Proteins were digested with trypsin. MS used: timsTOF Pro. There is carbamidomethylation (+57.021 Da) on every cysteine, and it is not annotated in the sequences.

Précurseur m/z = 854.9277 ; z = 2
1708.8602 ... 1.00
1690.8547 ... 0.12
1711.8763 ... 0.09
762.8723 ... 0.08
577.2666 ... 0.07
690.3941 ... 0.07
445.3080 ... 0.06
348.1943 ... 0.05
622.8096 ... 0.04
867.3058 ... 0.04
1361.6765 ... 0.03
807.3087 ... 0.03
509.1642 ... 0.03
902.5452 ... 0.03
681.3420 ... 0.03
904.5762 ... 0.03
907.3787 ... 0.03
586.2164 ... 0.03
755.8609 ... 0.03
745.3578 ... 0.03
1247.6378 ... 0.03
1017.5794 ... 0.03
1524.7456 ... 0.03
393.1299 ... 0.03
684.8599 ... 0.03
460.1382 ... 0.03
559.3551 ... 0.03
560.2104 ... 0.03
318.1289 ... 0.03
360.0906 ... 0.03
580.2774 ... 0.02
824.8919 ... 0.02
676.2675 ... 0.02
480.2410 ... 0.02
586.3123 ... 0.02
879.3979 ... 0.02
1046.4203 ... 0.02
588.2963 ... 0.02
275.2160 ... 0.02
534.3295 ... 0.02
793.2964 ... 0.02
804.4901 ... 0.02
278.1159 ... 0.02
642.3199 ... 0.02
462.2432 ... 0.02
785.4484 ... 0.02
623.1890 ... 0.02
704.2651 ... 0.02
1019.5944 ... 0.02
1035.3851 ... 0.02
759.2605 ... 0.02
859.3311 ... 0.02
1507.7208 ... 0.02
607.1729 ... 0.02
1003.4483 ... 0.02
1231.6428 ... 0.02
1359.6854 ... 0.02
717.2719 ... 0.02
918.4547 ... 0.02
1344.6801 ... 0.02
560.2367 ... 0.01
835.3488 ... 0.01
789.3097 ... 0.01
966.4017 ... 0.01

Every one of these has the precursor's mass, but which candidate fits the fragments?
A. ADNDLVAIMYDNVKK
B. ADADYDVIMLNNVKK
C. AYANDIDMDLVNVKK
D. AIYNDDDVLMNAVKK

The answer is AIYNDDDVLMNAVKK, option D. In terms of matched b and y ions, the counts are 0 for A, 0 for B, 0 for C and 14 for D.

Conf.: 99%
Explained peaks: y4 = 445.3080; y5 = 559.3551; y6 = 690.3941; y8 = 902.5452; y9 = 1017.5794; y11 = 1247.6378; y12 = 1361.6765; y12^2 = 681.3420; y13 = 1524.7456; y13^2 = 762.8723; b3 = 348.1943; b4 = 462.2432; b5 = 577.2666; b7 = 807.3087; y13-NH3 = 1507.7208; b5-NH3 = 560.2367; b7-H2O = 789.3097; p = 1708.8602